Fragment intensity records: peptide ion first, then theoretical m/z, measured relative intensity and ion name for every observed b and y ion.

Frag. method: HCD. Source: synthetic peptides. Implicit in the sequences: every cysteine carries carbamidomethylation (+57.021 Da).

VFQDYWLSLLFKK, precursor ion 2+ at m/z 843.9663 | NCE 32
147.113 : 170 = y1
247.144 : 569 = b2
275.208 : 350 = y2
375.203 : 190 = b3
422.276 : 400 = y3
490.230 : 290 = b4
535.360 : 300 = y4
648.444 : 170 = y5
653.293 : 90 = b5
720.898 : 280 = y11^2+
735.476 : 879 = y6
794.432 : 380 = y12^2+
839.372 : 120 = b6
848.560 : 769 = y7
952.456 : 40 = b7
1034.640 : 999 = y8
1197.703 : 509 = y9
1312.730 : 789 = y10
1440.789 : 360 = y11

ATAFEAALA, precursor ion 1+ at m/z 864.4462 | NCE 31
173.092 : 263 = b2
203.139 : 197 = y2
244.129 : 276 = b3
274.176 : 66 = y3
391.198 : 473 = b4
520.240 : 605 = b5
591.277 : 999 = b6
662.314 : 802 = b7

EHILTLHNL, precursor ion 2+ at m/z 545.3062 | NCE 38
132.102 : 64 = y1
246.145 : 117 = y2
267.109 : 999 = b2
380.193 : 393 = b3
383.204 : 404 = y3
422.737 : 32 = b7^2+
479.759 : 21 = b8^2+
480.785 : 21 = y8^2+
493.277 : 64 = b4
496.288 : 64 = y4
594.325 : 85 = b5
597.336 : 85 = y5
707.409 : 64 = b6
710.420 : 117 = y6
823.504 : 53 = y7

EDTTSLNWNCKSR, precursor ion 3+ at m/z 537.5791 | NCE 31
175.119 : 50 = y1
245.077 : 150 = b2
262.151 : 160 = y2
332.663 : 50 = y5^2+
390.246 : 90 = y3
425.703 : 230 = y6^2+
482.725 : 629 = y7^2+
539.267 : 539 = y8^2+
550.277 : 170 = y4
582.783 : 999 = y9^2+
633.306 : 430 = y10^2+
647.288 : 80 = b6
664.320 : 390 = y5
683.830 : 190 = y11^2+
741.344 : 80 = y12^2+
850.399 : 290 = y6
947.411 : 150 = b8
964.442 : 390 = y7
1077.526 : 50 = y8
1164.558 : 40 = y9

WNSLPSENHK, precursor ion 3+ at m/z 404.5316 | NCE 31
147.113 : 140 = y1
284.172 : 250 = y2
301.130 : 150 = b2
356.175 : 519 = y6^2+
388.162 : 120 = b3
398.215 : 220 = y3
456.233 : 180 = y8^2+
527.257 : 160 = y4
614.289 : 619 = y5
711.342 : 999 = y6
824.426 : 60 = y7

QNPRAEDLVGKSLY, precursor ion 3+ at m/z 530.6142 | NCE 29
182.081 : 599 = y1
243.109 : 230 = b2
295.165 : 80 = y2
333.695 : 190 = y6^2+
340.162 : 50 = b3
348.675 : 20 = b6^2+
382.197 : 50 = y3
390.237 : 20 = y7^2+
406.188 : 130 = b7^2+
462.730 : 100 = b8^2+
510.292 : 70 = y4
512.265 : 20 = b9^2+
540.775 : 30 = b10^2+
567.314 : 999 = y5
604.823 : 10 = b11^2+
625.841 : 30 = y11^2+
648.339 : 50 = b12^2+
666.382 : 430 = y6
674.367 : 759 = y12^2+
704.881 : 40 = b13^2+
731.388 : 100 = y13^2+
811.369 : 140 = b7
894.493 : 30 = y8
924.453 : 110 = b8
1023.536 : 20 = y9
1080.543 : 40 = b10

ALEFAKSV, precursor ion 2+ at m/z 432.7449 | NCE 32
118.086 : 110 = y1
185.128 : 999 = b2
205.118 : 190 = y2
276.163 : 30 = y5^2+
314.171 : 140 = b3
333.213 : 829 = y3
397.226 : 20 = y7^2+
404.250 : 519 = y4
461.239 : 40 = b4
551.319 : 500 = y5
680.361 : 539 = y6
747.404 : 30 = b7
793.445 : 30 = y7

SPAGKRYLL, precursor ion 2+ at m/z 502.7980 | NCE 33
132.102 : 60 = y1
185.092 : 300 = b2
245.186 : 30 = y2
256.129 : 100 = b3
299.177 : 20 = b6^2+
313.151 : 20 = b4
375.237 : 30 = y6^2+
380.709 : 30 = b7^2+
408.249 : 20 = y3
410.756 : 150 = y7^2+
437.251 : 140 = b8^2+
459.282 : 829 = y8^2+
564.350 : 90 = y4
597.347 : 20 = b6
692.445 : 110 = y5
749.467 : 729 = y6
760.410 : 20 = b7
820.504 : 999 = y7
873.494 : 30 = b8
917.557 : 60 = y8

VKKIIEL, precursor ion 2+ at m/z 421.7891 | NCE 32
132.102 : 999 = y1
228.171 : 295 = b2
261.145 : 164 = y2
291.721 : 33 = b5^2+
356.266 : 147 = b3
372.255 : 147 = y6^2+
374.229 : 131 = y3
469.350 : 426 = b4
487.313 : 49 = y4
582.434 : 262 = b5
615.408 : 770 = y5
711.476 : 246 = b6
743.503 : 802 = y6

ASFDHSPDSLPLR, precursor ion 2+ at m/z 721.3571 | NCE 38
159.076 : 60 = b2
175.119 : 290 = y1
288.203 : 10 = y2
385.256 : 190 = y3
421.172 : 20 = b4
442.745 : 60 = y8^2+
498.340 : 40 = y4
511.275 : 40 = y9^2+
558.231 : 100 = b5
585.372 : 549 = y5
642.323 : 10 = y11^2+
645.263 : 90 = b6
685.839 : 20 = y12^2+
700.399 : 60 = y6
797.452 : 569 = y7
884.484 : 999 = y8
1021.543 : 110 = y9
1136.569 : 40 = y10